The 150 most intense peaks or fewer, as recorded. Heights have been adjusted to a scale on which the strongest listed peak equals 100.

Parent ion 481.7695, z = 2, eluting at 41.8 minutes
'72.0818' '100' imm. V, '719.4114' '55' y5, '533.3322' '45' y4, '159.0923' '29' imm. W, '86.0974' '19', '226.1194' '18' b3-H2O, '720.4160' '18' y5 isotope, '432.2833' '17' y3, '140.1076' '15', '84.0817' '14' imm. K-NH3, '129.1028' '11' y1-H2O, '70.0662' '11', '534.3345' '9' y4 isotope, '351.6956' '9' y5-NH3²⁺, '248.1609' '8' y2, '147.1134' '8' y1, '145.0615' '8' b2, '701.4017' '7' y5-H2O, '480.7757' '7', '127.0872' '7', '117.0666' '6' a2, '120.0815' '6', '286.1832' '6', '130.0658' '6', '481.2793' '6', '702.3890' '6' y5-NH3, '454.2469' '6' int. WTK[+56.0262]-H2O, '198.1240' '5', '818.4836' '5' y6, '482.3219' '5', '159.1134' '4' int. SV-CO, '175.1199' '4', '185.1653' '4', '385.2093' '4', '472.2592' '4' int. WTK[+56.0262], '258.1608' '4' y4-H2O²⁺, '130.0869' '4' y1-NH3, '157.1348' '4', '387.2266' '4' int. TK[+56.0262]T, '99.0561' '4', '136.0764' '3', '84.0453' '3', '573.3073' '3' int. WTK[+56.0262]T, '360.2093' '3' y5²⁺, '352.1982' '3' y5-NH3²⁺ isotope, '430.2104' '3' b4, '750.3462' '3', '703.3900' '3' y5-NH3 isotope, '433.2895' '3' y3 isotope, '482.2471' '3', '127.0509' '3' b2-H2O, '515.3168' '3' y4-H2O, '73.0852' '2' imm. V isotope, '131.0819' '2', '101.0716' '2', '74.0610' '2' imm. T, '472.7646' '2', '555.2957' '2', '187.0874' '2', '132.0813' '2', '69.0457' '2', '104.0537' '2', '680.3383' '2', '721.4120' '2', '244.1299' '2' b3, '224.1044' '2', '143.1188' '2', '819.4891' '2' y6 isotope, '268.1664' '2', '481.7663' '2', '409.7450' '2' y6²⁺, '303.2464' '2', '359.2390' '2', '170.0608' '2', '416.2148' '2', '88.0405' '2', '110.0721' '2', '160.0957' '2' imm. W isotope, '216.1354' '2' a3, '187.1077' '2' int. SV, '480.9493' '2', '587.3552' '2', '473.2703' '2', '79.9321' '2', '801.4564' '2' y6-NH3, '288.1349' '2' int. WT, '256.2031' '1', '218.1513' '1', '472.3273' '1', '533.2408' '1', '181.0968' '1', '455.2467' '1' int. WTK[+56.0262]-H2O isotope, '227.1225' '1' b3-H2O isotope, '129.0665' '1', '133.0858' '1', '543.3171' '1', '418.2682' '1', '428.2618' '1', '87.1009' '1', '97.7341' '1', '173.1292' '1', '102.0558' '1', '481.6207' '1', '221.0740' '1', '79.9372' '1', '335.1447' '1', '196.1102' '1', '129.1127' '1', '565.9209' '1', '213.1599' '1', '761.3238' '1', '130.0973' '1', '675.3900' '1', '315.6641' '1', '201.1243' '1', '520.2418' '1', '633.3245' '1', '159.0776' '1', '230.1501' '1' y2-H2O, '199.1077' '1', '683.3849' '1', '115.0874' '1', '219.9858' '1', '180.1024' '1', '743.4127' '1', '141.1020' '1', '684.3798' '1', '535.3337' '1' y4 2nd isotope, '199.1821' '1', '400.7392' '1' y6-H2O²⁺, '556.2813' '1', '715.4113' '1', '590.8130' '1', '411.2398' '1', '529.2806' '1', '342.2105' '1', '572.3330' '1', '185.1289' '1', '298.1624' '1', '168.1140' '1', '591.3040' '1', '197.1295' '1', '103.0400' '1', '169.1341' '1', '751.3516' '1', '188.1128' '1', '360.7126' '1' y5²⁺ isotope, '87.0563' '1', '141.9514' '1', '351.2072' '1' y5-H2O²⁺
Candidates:
- GSVWTK[+56.0262]TK (prob. 90%)
Mods: propionylation on K6; Elemental formula: C44H71N11O13; Calculated mass: 961.5233 Da; Matched intensity: 65%; Bonds covered: 6 of 7; Stretches of unproven order: G1-S2

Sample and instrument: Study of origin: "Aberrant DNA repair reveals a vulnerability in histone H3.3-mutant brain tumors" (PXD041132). Sampled organism(s): Homo sapiens. The study asks how pediatric glioma histone H3.3 mutations (K27M, G34R, G34V) affect histone modifications alongside aberrant DNA repair. U2OS cells expressing SNAP-tagged wild-type or mutant H3.3 were extracted, and histone bands were profiled for post-translational modifications by label-free LC-MS/MS, with solvent blanks included. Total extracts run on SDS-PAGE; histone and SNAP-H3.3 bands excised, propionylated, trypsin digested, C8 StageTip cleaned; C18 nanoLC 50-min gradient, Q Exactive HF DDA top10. Sample conditions: strain: U2OS; material: cells (histone gel bands from total extract). The protease used was trypsin. Mass spectrometer Q Exactive HF, fragmentation HCD.